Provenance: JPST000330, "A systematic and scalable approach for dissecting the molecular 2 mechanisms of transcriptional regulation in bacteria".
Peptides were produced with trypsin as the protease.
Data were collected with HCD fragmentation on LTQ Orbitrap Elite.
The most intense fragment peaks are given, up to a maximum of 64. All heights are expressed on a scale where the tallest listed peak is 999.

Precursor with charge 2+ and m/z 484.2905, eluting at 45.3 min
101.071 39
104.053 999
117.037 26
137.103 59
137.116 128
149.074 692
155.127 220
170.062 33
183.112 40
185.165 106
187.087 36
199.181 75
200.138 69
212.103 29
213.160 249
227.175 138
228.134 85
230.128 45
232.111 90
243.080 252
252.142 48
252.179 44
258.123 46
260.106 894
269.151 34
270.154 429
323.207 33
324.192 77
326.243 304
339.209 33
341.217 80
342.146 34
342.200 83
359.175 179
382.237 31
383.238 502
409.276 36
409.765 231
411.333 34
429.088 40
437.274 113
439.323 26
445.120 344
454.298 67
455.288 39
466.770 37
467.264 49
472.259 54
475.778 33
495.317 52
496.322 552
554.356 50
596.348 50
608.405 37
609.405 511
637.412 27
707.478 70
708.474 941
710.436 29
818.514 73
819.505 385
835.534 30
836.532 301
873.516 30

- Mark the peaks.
  155.127 y1 | 270.154 y2 | 383.238 y3 | 496.322 y4 | 609.405 y5 | 708.474 y6 | 836.532 y7 | 260.106 b2 | 359.175 b3 | 472.259 b4 | 137.116 y1-H2O | 252.142 y2-H2O | 819.505 y7-NH3 | 409.765 y7-H2O^2 | 243.080 b2-NH3 | 342.146 b3-NH3 | 232.111 a2 | 475.778 prec-NH3^2 | 185.165 VI-CO internal | 199.181 IL-CO internal | 200.138 QV-CO internal | 213.160 VI internal | 227.175 IL internal | 228.134 QV internal | 326.243 VIL internal | 341.217 QVI internal | 342.200 LLD internal | 455.288 ILLD internal | 101.071 Imm-Q | 104.053 Imm-M

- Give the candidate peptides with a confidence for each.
  MQVILLDK(+8)
Assignment confidence: 99%

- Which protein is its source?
  Large ribosomal subunit protein bL9 (rplI, P0A7R3), residues 1 to 8.